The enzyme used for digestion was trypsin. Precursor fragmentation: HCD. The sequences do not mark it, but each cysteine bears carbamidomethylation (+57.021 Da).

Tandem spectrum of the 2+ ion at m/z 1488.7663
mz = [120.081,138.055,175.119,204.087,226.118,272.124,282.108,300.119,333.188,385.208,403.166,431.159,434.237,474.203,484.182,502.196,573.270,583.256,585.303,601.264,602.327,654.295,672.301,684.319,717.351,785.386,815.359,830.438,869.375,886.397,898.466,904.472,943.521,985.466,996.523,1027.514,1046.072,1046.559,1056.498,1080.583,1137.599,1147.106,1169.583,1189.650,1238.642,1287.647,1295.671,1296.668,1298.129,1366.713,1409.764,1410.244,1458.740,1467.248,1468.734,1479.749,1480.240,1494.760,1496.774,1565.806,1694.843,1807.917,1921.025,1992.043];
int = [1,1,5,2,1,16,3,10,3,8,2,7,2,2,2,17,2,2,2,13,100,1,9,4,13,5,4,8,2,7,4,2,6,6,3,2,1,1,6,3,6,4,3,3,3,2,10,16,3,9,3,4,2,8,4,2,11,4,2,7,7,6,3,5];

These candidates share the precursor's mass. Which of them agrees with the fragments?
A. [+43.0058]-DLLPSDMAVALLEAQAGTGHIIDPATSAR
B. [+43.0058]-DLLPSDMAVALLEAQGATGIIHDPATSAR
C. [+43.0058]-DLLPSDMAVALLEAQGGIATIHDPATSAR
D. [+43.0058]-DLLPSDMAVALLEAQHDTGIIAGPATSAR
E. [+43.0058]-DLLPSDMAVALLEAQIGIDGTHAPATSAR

Answer: A

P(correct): 0.99
Fragment assignments: y1 175.12, b2 272.12, int PSD-H2O 282.11, int PSD 300.12, y3 333.19, b3 385.21, int PSDM 431.16, y4 434.24, int PSDMA 502.20, y6-NH3 585.30, int PSDMAV 601.26, y6 602.33, b6 684.32, y7 717.35, b7 815.36, y8 830.44, b8 886.40, y18++ 904.47, y9 943.52, b9 985.47, y20++ 996.52, y21++ 1046.07, b10 1056.50, y10 1080.58, y11 1137.60, y23++ 1147.11, b11 1169.58, y12 1238.64, y26-H2O++ 1287.65, y13 1295.67, y26++ 1296.67, y14 1366.71, p-H2O++ 1479.75, p-NH3++ 1480.24, y15 1494.76, y16 1565.81, y17 1694.84, y18 1807.92, y19 1921.03, y20 1992.04